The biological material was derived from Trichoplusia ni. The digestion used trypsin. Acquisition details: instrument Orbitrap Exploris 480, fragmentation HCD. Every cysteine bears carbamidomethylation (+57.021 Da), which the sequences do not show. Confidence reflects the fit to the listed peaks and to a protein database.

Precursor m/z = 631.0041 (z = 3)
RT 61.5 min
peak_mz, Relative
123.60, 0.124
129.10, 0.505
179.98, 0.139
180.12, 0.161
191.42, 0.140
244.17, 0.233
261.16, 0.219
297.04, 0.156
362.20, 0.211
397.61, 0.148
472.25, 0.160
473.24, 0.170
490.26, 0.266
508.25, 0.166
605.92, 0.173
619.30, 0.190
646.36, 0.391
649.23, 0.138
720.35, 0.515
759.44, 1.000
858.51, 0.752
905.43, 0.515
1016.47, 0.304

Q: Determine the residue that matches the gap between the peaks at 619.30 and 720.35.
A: Observed difference: 101.05. Matching residue: threonine (T). Residue mass: 101.05.

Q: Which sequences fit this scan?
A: KLQFELVQGQTEQTNK [near certain, 99%]

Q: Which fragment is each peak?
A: {"129.10": "y1-H2O", "261.16": "y2", "362.20": "y3", "472.25": "y4-H2O", "473.24": "y4-NH3", "490.26": "y4", "508.25": "y9-H2O++", "619.30": "y5", "646.36": "b5", "720.35": "y6", "759.44": "b6", "858.51": "b7", "905.43": "y8", "1016.47": "y9-NH3"}

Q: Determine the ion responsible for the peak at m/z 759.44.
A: The ion at m/z 759.44 is b6, corresponding to the first 6 residues (KLQFEL), charge 1+.